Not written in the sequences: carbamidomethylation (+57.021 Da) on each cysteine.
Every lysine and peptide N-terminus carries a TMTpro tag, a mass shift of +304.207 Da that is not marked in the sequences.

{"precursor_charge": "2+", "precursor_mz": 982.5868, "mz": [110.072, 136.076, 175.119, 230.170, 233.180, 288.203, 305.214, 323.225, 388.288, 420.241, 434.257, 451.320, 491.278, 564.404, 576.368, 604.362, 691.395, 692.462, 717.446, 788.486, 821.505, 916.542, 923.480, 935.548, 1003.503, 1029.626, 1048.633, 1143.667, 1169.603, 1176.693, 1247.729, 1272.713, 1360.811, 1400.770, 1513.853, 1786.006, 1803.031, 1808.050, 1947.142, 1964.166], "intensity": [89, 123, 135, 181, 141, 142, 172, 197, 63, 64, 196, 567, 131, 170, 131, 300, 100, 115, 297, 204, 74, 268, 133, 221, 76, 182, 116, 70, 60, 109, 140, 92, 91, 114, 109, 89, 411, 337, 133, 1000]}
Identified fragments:
305.214 whole tag
434.257 b1
451.320 y1
491.278 b2
564.404 y2
576.368 a3
604.362 b3
692.462 y3
717.446 b4
788.486 b5
821.505 y4
916.542 b6
935.548 y5
1029.626 b7
1048.633 y6
1143.667 b8
1176.693 y7
1247.729 y8
1272.713 b9
1360.811 y9
1400.770 b10
1513.853 b11
1964.166 precursor
Sequence: EGILAQINEQIK, 99%
Modified residues: only the fixed ones; Formula: C75[13C]14H152N18[15N]4O26; Mass error: -0.4 ppm; Source protein: LOW QUALITY PROTEIN: synemin (SYNM, A0A9F2R8W2); Location: 456-467; Protein's organism: Python bivittatus; Neutral mass: 1963.159 Da; Order not shown by the fragments: none

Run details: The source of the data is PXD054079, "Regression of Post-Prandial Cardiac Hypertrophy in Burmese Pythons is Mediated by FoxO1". This sample is of Python bivittatus origin. Experimental condition: material: heart ventricle tissue; mixed: pooled feeding timepoints (TMT multiplex). Protease used: trypsin. Instrument = Q Exactive HF-X. These are deconvoluted peaks, so an ion of higher charge, the precursor included, can appear at its 1+ m/z.